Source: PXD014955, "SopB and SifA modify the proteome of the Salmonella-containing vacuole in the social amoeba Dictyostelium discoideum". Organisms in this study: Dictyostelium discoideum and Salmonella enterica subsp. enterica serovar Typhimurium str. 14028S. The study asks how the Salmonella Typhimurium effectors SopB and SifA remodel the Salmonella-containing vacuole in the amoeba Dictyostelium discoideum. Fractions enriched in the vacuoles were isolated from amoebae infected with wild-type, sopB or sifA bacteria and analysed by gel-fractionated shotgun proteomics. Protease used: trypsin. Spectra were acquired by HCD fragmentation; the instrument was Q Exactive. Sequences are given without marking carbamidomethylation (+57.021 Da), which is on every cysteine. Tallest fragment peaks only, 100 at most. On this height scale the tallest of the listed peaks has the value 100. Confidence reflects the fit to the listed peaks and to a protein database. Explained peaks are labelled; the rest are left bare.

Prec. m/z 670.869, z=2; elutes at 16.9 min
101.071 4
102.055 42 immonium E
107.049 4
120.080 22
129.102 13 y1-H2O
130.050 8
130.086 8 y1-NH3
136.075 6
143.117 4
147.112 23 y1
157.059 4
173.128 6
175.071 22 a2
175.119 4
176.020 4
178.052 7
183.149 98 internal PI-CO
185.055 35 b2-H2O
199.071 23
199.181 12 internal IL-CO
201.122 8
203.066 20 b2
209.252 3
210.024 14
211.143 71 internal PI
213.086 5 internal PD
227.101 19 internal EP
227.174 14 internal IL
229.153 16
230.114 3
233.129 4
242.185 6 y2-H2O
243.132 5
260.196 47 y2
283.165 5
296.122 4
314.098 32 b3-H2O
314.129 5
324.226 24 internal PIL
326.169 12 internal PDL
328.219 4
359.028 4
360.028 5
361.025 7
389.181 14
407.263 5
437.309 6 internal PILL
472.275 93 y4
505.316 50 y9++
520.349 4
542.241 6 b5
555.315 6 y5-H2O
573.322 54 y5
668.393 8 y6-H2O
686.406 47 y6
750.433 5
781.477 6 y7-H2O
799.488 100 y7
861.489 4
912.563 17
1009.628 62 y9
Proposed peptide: DSEPILLTPDLK
Estimated probability: 99%
Calculated mass: 1339.7235 Da; Intensity explained: 80%; Species: Dictyostelium discoideum; Observed mass: 1339.723 Da